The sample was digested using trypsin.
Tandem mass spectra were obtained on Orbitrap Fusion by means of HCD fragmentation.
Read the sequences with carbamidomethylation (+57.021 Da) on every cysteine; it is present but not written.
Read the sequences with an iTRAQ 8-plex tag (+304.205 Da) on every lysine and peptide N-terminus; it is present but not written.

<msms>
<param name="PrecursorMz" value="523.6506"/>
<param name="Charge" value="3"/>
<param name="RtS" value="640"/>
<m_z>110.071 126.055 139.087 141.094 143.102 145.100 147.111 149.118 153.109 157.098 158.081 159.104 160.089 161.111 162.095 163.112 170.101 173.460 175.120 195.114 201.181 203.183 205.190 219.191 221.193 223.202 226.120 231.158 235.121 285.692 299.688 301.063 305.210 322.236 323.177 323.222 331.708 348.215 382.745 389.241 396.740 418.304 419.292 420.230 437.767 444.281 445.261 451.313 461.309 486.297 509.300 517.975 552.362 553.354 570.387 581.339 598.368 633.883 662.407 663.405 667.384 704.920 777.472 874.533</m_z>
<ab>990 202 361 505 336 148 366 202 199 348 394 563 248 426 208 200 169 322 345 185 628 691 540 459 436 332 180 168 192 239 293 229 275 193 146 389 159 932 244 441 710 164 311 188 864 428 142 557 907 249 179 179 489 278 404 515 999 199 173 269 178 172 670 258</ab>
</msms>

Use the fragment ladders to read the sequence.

The precursor, m/z 523.6506 with charge state 3+, has neutral mass 1567.930 Da.

y series from the C-terminal end, starting value H2O + H+ (19.018):
y1 451.313: +432.295 = K(+304.21)
y2 552.362: +101.049 = T
y4 777.472: +225.110 = a gap (could be P + Q, in either order)
y5 874.533: +97.061 = P
MH+ - last y ion: 694.40 = a gap (residues unknown)

b series, N-terminal residue first, counted from a proton (1.007):
b1 461.309: +460.302 = R with the terminal +304.21
b2 598.368: +137.059 = H

b 598.368 plus y 874.533 differs from the neutral mass plus two protons by 97.04 = P

So far the sequence reads RHPP<225.110>TK, with masses in place of the unread parts.

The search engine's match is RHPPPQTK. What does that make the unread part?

225.110 = PQ (calculated 225.111)
Total: 1567.941 Da calculated, 1567.930 Da from the precursor.

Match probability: 99%
Interpreted peaks: 451.313 (y1), 552.362 (y2), 777.472 (y4), 389.241 (y4^2), 874.533 (y5), 437.767 (y5^2), 486.297 (y6^2), 461.309 (b1), 231.158 (b1^2), 598.368 (b2), 299.688 (b2^2), 348.215 (b3^2), 396.740 (b4^2), 445.261 (b5^2), 509.300 (b6^2), 662.407 (y3-H2O), 663.405 (y3-NH3), 331.708 (y3-H2O^2), 581.339 (b2-NH3), 517.975 (precursor-NH3^3), 110.071 (immonium H), 305.210 (intact tag)